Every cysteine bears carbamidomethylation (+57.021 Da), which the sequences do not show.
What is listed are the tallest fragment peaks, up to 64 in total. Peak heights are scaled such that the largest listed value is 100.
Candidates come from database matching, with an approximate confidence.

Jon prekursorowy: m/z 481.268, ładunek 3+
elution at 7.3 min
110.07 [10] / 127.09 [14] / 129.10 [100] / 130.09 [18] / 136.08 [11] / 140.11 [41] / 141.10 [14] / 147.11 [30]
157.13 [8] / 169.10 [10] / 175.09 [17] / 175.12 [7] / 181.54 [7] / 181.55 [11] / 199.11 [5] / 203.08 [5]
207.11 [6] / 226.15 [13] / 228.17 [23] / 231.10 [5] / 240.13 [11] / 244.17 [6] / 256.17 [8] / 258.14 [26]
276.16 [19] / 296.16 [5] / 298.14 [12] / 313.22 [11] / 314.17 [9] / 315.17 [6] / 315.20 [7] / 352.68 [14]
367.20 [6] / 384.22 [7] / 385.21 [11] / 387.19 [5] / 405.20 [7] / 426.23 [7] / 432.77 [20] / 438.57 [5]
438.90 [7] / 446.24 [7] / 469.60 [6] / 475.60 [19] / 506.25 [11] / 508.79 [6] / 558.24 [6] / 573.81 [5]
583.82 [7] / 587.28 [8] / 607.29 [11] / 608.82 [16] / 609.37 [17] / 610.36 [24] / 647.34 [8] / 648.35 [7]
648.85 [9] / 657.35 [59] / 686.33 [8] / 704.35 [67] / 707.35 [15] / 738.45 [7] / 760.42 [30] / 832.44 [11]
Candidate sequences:
1) KPAEK[Propionyl]KPTTEEK (90%)
Formula: C63H108N16O22 | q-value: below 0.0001 | Observed mass: 1440.782 Da
Matched peaks: y1 at 147.11 | y2 at 276.16 | y3 at 405.20 | y4 at 506.25 | y5 at 607.29 | y6 at 704.35 | y6²⁺ at 352.68 | y7 at 832.44 | y8²⁺ at 508.79 | y10²⁺ at 608.82 | y11²⁺ at 657.35 | y11³⁺ at 438.57 | b2 at 226.15 | b4 at 426.23 | b5 at 610.36 | b6 at 738.45 | b10²⁺ at 583.82 | y1-H2O at 129.10 | y1-NH3 at 130.09 | y2-H2O at 258.14 | y3-H2O at 387.19 | y6-H2O at 686.33 | precursor-NH3³⁺ at 475.60 | int(PA-CO) at 141.10 | int(PA) at 169.10 | int(PT) at 199.11 | int(TE) at 231.10 | int(EK[Propionyl]-H2O) at 296.16 | int(PAE) at 298.14 | int(K[Propionyl]K) at 313.22 | int(EK[Propionyl]) at 314.17 | int(AEK[Propionyl]-H2O) at 367.20 | int(AEK[Propionyl]) at 385.21 | int(PTTEE) at 558.24 | y11³⁺ iso1 at 438.90

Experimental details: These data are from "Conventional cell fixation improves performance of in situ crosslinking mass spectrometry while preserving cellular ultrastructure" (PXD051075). Organisms in this study: Escherichia coli and Homo sapiens. Sample conditions: strain: A549; material: cells; treatment: 4% formaldehyde fixation; dose: 1 mM labeling reagent; time: 30 min labeling; medium: Ham's F-12K with 10% FBS. Enzyme: trypsin. Spectra were recorded on Orbitrap Eclipse using HCD fragmentation.